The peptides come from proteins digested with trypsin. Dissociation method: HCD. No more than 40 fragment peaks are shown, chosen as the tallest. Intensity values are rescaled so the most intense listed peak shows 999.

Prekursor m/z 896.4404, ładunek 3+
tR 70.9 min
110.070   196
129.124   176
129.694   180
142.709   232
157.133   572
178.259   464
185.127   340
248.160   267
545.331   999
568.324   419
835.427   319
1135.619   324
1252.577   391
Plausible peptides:
- ALIEDNSEHDQYHPSGHVIPSLTK (confidence 60%)
Ion assignments:
110.070   196 immonium H
129.124   176 ?
129.694   180 ?
142.709   232 ?
157.133   572 a2
178.259   464 ?
185.127   340 b2
248.160   267 y2
545.331   999 y5
568.324   419 y11(2+)
835.427   319 ?
1135.619   324 ?
1252.577   391 ?